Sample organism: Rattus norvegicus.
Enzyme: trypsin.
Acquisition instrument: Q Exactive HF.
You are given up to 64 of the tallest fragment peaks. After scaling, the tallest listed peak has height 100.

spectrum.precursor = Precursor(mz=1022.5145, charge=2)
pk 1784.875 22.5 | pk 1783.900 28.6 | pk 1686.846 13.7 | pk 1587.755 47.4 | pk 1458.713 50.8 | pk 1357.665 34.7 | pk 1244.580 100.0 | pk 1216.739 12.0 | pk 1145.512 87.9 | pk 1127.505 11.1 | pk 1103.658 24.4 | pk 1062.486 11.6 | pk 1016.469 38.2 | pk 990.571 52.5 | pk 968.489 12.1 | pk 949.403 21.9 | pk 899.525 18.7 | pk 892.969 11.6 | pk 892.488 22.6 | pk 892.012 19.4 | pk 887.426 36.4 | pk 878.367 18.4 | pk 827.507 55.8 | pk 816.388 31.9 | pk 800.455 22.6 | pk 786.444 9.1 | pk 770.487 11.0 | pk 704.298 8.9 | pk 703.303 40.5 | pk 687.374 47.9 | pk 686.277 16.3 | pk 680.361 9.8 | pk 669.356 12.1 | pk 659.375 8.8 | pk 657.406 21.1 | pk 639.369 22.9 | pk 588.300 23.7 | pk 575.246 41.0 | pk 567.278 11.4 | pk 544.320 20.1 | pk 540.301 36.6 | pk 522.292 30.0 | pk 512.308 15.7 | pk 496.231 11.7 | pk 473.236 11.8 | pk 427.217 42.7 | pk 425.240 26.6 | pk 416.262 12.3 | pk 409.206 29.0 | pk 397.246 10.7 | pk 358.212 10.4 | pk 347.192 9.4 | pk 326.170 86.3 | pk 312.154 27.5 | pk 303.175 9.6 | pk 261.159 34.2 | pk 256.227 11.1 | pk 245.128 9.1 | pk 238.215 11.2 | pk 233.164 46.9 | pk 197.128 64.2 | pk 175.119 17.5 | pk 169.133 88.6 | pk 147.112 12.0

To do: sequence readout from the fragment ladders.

The precursor appears at m/z 1022.5145 with charge 2+; its neutral mass is 2043.014 Da.

y ladder, starting at 19.018 for water plus a proton, read from the C-terminus:
y1 147.112: +128.094 = K
y3 347.192: +200.080 = a mass that would fit A + E
y4 575.246: +228.054 = C(+125.05)
y5 703.303: +128.057 = Q
y6 816.388: +113.085 = L/I
y7 887.426: +71.038 = A
y8 1016.469: +129.043 = E
y9 1145.512: +129.043 = E
y10 1244.580: +99.068 = V
y11 1357.665: +113.085 = L/I
y12 1458.713: +101.048 = T
y13 1587.755: +129.042 = E
From the final y ion to the full peptide (MH+): 456.27 = unidentified residues

The b series is read from the N-terminus and starts from a proton (1.007):
b2 261.159: +260.152 = a mass that would fit F + L/I
b3 358.212: +97.053 = P
b? 687.374: +329.162 = unidentified residues
b? 800.455: +113.081 = L/I
b? 899.525: +99.070 = V

b 358.212 plus y 1587.755 differs from the neutral mass plus two protons by 99.06 = V

Combined: [gap 260.152]PVETLVEEALQC(nem)[gap 200.080]K. These steps give only the mass of each gap. I and L are not distinguished.

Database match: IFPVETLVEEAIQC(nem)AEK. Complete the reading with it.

IF weighs 260.152, for the gap of 260.152.
AE weighs 200.080, for the gap of 200.080.
Its calculated mass is 2043.023 Da, and the precursor gives 2043.014.

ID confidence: very strong, 99%
Peak assignments: 147.112 y1, 169.133 int(PV-CO), 197.128 int(PV), 233.164 a2, 245.128 int(FP), 261.159 b2, 326.170 int(PVE), 347.192 y3, 358.212 b3, 427.217 int(PVET), 473.236 int(FPVE), 540.301 int(PVETL), 575.246 y4, 639.369 int(PVETLV), 659.375 a6, 669.356 b6-H2O, 686.277 y5-NH3, 687.374 b6, 703.303 y5, 800.455 b7, 816.388 y6, 887.426 y7, 899.525 b8, 1016.469 y8, 1127.505 y9-H2O, 1145.512 y9, 1244.580 y10, 1357.665 y11, 1458.713 y12, 1587.755 y13
Another precursor seems to contribute: IVPVDIYVPGC(nem)PPTAEALLYGILQLQR [z=3] - 175.119 y1, 303.175 y2, 416.262 y3, 544.320 y4, 657.406 y5, 770.487 y6, 827.507 y7, 990.571 y8, 1103.658 y9, 1216.739 y10